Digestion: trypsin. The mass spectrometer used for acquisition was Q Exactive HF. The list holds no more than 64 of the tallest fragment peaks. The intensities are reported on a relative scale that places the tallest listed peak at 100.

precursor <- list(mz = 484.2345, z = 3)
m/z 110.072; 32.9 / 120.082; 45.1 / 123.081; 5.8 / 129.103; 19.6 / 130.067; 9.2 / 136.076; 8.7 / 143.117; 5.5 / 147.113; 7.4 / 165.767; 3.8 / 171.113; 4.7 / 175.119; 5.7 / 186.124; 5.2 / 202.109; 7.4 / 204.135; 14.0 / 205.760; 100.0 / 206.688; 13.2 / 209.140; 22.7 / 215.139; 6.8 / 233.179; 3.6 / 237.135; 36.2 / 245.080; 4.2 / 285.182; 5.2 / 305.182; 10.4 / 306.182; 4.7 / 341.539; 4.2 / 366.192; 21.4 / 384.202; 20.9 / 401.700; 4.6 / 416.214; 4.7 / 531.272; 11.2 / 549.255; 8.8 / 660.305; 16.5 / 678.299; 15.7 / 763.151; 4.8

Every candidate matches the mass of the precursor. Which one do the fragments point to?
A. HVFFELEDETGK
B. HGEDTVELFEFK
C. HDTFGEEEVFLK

Option: A; peptide: HVFFELEDETGK. The number of matched b and y ions is 9 for A, 1 for B and 2 for C.

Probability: 99%
Assignments:
147.113: y1
204.135: y2
305.182: y3
549.255: y5
678.299: y6
237.135: b2
384.202: b3
531.272: b4
660.305: b5
129.103: y1-H2O
186.124: y2-H2O
416.214: y4-H2O
366.192: b3-H2O
209.140: a2
110.072: imm(H)
120.082: imm(F)